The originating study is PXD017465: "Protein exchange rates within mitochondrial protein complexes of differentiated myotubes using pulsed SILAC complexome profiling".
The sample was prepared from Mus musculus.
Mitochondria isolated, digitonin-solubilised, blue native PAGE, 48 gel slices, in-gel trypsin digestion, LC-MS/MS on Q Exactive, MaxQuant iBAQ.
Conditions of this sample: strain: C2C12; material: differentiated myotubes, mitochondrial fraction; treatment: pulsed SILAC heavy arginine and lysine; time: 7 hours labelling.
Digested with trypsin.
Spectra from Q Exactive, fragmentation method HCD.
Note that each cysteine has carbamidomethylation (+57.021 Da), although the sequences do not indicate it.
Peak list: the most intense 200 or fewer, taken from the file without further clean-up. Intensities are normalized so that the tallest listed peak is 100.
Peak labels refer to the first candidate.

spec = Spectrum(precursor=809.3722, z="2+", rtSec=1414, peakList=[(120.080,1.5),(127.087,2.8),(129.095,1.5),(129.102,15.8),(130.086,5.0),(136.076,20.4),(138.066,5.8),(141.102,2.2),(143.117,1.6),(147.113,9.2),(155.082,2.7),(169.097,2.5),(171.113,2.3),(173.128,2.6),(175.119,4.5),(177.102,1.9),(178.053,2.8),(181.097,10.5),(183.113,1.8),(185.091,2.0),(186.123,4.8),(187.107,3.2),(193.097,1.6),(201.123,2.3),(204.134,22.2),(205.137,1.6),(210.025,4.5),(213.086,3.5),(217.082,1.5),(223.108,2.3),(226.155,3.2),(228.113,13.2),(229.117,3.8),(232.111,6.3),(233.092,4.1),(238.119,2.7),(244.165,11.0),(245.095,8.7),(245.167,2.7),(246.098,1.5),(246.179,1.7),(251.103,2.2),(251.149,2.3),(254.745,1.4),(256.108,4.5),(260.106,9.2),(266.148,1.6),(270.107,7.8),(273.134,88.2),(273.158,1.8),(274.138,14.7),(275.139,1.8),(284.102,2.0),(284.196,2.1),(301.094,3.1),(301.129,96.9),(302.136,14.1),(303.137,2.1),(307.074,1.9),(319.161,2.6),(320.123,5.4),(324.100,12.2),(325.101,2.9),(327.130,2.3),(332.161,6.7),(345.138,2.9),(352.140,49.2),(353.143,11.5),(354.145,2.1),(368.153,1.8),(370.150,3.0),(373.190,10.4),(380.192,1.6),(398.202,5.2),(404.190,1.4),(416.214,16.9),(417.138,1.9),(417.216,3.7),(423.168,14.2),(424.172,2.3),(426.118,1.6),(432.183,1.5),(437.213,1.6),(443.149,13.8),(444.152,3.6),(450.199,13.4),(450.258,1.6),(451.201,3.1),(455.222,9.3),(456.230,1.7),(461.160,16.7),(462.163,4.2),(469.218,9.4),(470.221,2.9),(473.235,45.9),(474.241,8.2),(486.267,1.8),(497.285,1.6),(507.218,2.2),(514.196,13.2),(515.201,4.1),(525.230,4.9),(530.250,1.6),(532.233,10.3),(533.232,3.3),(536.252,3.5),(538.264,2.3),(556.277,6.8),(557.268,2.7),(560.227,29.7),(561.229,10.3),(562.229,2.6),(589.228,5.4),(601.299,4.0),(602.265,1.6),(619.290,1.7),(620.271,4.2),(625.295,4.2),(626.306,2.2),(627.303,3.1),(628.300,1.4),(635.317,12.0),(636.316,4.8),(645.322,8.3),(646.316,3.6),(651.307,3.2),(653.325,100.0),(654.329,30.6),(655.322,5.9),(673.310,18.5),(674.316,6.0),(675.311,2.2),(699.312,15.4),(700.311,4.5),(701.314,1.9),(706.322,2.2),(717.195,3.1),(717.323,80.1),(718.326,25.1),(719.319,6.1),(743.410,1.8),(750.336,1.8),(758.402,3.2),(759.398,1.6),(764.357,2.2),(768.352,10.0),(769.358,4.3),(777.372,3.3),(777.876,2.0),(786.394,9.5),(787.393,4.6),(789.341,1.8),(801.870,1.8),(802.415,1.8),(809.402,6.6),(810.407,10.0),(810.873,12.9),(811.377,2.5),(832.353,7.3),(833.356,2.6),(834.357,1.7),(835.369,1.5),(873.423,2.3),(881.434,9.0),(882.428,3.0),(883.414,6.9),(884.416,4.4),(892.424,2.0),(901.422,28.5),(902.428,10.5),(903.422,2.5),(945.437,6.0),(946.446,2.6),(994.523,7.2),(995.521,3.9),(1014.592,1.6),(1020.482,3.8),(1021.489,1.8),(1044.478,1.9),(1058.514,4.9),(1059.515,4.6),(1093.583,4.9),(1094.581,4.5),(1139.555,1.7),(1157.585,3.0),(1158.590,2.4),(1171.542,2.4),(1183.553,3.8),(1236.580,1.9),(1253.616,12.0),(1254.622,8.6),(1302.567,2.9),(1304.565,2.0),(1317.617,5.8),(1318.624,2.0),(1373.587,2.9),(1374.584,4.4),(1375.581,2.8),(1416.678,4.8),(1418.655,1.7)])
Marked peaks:
y1 +K: 147.113
y2 +G: 204.134
y3 +D: 319.161
y4 +P: 416.214
y5 +G: 473.235
y6 +M[+15.9949]: 620.271
y7 +P: 717.323
y8 +D: 832.353
y9 +L: 945.437
y10 +I: 1058.514
y11 +V: 1157.585
y12 +C: 1317.617
b2 +HY: 301.129
b3 +C: 461.160
b4 +V: 560.227
b5 +I: 673.310
b6 +L: 786.394
b7 +D: 901.422
y1-H2O: 129.102
y1-NH3: 130.086
y2-H2O: 186.123
y2-NH3: 187.107
y3-NH3: 302.136
y4-H2O: 398.202
y5-H2O: 455.222
y6-H2O: 602.265
y7-CH4SO: 653.325
y7-H2O: 699.312
y8-CH4SO: 768.352
y9-CH4SO: 881.434
y10-CH4SO: 994.523
y11-CH4SO: 1093.583
y12-CH4SO: 1253.616
y13-CH4SO: 1416.678
b3-H2O: 443.149
b7-H2O: 883.414
a2: 273.134
a4: 532.233
a5: 645.322
a6: 758.402
a7: 873.423
parent-CH4SO^2: 777.372
int. GP-CO: 127.087
int. GP: 155.082
int. DP-CO: 185.091
int. LD-CO: 201.123
int. DP: 213.086
int. LD: 229.117
int. CV-CO: 232.111
int. PM[+15.9949]: 245.095
int. CV: 260.106
int. GPD: 270.107
int. YC: 324.100
int. GPDG: 327.130
int. CVI: 373.190
int. YCV: 423.168
int. PM[+15.9949]GPD: 514.196
int. YCVI: 536.252
imm(Y): 136.076
y2+i: 205.137
int. PM[+15.9949]+i: 246.098
a2+i: 274.138
a2+2i: 275.139
y3-NH3+i: 303.137
int. YC+i: 325.101
y4+i: 417.216
int. YCV+i: 424.172
b3-H2O+i: 444.152
y5-H2O+i: 456.230
b3+i: 462.163
y5+i: 474.241
int. PM[+15.9949]GPD+i: 515.201
a4+i: 533.232
b4+i: 561.229
b4+2i: 562.229
y7-CH4SO+i: 654.329
b5+i: 674.316
y7-H2O+i: 700.311
y7-H2O+2i: 701.314
y7+i: 718.326
a6+i: 759.398
y8-CH4SO+i: 769.358
parent-CH4SO^2+i: 777.876
b6+i: 787.393
y8+i: 833.356
y8+2i: 834.357
b7-H2O+i: 884.416
b7+i: 902.428
y9+i: 946.446
y10-CH4SO+i: 995.521
y10+i: 1059.515
y11-CH4SO+i: 1094.581
y11+i: 1158.590
y12-CH4SO+i: 1254.622
y12+i: 1318.624
First choice: HYCVILDPM[+15.9949]GPDGK (99%)
Mods: oxidation on M9
Share of listed intensity explained: 73%
Bond coverage: 12 of 13
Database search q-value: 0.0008
Protein match: Major vault protein (Mvp, Q9EQK5)
Protein positions: 280-293
Protein's organism: Mus musculus
Residues the ladder does not order: H1-Y2